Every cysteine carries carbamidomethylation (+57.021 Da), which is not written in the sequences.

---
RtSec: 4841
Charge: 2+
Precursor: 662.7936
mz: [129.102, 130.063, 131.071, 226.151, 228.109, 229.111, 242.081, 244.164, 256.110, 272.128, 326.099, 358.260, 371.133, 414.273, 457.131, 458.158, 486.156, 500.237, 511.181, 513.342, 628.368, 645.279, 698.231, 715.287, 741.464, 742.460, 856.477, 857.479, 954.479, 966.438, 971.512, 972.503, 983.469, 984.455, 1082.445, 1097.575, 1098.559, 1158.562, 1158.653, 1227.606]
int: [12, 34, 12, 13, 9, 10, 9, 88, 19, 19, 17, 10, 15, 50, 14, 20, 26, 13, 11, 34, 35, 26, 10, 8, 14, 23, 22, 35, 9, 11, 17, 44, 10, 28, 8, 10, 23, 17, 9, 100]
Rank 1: S(ph)WDDIDVGLPK [99%]
Monoisotopic mass: 1323.5748 Da; Precursor mass error: -1.6 ppm; Bonds covered: 7 of 10; Measured neutral mass: 1323.573 Da; Stretches of unproven order: S1-W2, G8-L9, P10-K11
Fragment annotation: 129.10 y1-H2O | 244.16 y2 | 256.11 b2-H3PO4 | 272.13 int DVG | 371.13 b3-H3PO4 | 414.27 y4 | 486.16 b4-H3PO4 | 513.34 y5 | 628.37 y6 | 741.46 y7 | 856.48 y8 | 954.48 y9-NH3 | 971.51 y9

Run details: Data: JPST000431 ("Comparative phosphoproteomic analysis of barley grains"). Sample conditions: organism: Hordeum vulgare; material: seed embryo; extract: phosphopeptide enrichment (HAMMOC). Protein digestion was performed with trypsin. Spectra were acquired on TripleTOF 5600.